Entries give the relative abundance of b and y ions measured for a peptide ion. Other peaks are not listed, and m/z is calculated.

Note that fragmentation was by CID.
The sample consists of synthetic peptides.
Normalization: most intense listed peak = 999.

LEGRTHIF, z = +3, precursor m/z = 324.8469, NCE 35
166.086 150 y1
243.134 80 b2
279.170 70 y2
347.685 230 b6(2+)
365.703 519 y6(2+)
404.227 250 b7(2+)
430.225 999 y7(2+)
694.363 10 b6

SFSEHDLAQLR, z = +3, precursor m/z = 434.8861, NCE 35
144.605 10 y2(2+)
208.634 50 y3(2+)
235.108 190 b2
288.203 20 y2
322.140 10 b3
408.680 20 b7(2+)
416.262 80 y3
426.738 50 y7(2+)
487.299 70 y4
491.259 30 y8(2+)
534.775 999 y9(2+)
600.383 30 y5
608.309 50 y10(2+)

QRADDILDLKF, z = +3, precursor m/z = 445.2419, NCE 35
166.086 140 y1
261.650 20 y4(2+)
285.167 50 b2
293.633 160 b5(2+)
294.181 10 y2
318.192 709 y5(2+)
350.175 380 b6(2+)
374.734 60 y6(2+)
407.265 999 y3
432.247 20 y7(2+)
464.230 270 b8(2+)
471.231 30 b4
520.772 50 b9(2+)
522.292 989 y4
584.820 460 b10(2+)
586.258 410 b5
635.376 709 y5
699.342 609 b6
812.426 10 b7
927.453 10 b8
1040.537 40 b9

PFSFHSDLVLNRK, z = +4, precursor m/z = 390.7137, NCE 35
147.113 20 y1
245.128 80 b2
265.674 120 y4(2+)
303.214 30 y2
308.648 240 b5(2+)
315.208 50 y5(2+)
332.160 30 b3
352.164 80 b6(2+)
361.209 100 y9(3+)
371.750 270 y6(2+)
409.677 300 b7(2+)
417.257 360 y3
429.264 80 y7(2+)
439.242 619 y11(3+)
466.219 440 b8(2+)
471.914 190 b12(3+)
472.780 509 y8(2+)
479.229 60 b4
488.265 999 y12(3+)
515.753 120 b9(2+)
530.341 430 y4
541.309 100 y9(2+)
614.844 90 y10(2+)
616.288 20 b5
629.409 30 y5
658.359 90 y11(2+)
703.320 10 b6
818.347 20 b7
931.431 30 b8

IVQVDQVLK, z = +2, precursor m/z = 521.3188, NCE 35
213.160 240 b2
260.197 60 y2
341.218 200 b3
359.265 30 y3
415.243 529 y7(2+)
440.287 80 b4
464.777 160 y8(2+)
487.324 60 y4
555.314 30 b5
602.351 230 y5
683.372 30 b6
701.419 430 y6
782.441 70 b7
829.478 999 y7
895.525 180 b8
928.546 60 y8

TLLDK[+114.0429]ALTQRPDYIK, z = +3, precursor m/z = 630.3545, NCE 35
215.139 120 b2
328.223 20 b3
396.224 20 y6(2+)
423.260 90 y3
443.250 30 b4
460.253 20 y7(2+)
510.777 170 y8(2+)
567.319 100 y9(2+)
602.838 120 y10(2+)
685.388 20 b5
723.907 150 y11(2+)
733.902 150 b12(2+)
756.425 40 b6
781.420 330 y12(2+)
791.441 10 y6
815.433 30 b13(2+)
837.962 999 y13(2+)
869.509 40 b7
871.975 40 b14(2+)
894.504 10 y14(2+)